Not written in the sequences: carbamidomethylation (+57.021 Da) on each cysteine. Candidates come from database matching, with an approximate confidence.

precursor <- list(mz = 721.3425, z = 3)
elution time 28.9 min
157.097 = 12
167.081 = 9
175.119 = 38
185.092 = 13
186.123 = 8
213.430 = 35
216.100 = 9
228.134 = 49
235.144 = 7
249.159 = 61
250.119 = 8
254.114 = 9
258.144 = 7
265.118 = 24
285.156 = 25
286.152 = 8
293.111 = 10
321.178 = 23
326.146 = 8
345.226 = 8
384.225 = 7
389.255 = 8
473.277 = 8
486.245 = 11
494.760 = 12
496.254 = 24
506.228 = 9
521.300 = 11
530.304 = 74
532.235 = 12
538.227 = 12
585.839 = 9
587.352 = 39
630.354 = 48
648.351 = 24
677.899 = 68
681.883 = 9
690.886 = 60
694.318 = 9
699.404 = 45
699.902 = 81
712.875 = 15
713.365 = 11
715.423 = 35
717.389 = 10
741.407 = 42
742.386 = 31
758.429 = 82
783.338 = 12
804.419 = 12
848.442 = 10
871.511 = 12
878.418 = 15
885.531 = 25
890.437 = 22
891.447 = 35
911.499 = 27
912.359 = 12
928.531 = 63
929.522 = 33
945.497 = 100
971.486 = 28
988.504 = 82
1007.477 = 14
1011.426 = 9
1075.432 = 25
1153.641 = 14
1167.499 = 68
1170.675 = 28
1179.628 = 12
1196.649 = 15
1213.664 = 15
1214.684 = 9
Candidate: YEKEM(+15.99)TNYVPSSSPTGK(+43.01)GK (35%)
Peak annotations:
186.12 y2-H2O
265.12 a2
293.11 b2
486.25 y10-NH3^2
494.76 y10^2
532.24 b4-H2O
538.23 b8^2
630.35 y6
717.39 y7
804.42 y8
891.45 y9
912.36 b7
971.49 y10-NH3
988.50 y10
1075.43 b8

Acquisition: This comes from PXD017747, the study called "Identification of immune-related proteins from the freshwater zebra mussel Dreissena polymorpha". Organism of origin: Dreissena polymorpha. The proteins had been digested by trypsin. For these measurements the instrument was Q Exactive HF.